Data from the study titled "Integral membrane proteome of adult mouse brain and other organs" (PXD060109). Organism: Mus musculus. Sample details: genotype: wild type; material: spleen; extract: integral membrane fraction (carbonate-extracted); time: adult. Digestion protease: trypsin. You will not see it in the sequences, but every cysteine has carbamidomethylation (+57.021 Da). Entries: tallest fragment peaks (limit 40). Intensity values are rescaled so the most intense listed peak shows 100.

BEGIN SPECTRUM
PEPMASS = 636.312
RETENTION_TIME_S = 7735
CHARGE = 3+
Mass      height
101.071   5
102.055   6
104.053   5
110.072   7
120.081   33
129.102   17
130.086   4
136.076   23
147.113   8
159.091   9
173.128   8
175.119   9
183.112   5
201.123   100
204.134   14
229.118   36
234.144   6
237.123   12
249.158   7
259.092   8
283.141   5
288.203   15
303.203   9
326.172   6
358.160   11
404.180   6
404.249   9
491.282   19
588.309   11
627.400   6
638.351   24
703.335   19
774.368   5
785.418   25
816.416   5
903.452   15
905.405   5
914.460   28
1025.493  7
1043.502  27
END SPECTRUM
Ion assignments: 175.119 is y1 | 288.203 is y2 | 588.309 is y5 | 703.335 is y6 | 816.416 is y7 | 903.452 is y8 | 774.368 is b7 | 905.405 is b8 | 249.158 is a2 | 326.172 is internal DPL | 101.071 is imm(Q) | 104.053 is imm(M) | 136.076 is imm(Y)
Peptide candidates:
- LYDPLDGMVSIDGQDIR (confidence 98%)
PTMs: none; Elemental formula: C82H131N21O29S; Explained intensity: 22%; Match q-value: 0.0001; Taxon: Mus musculus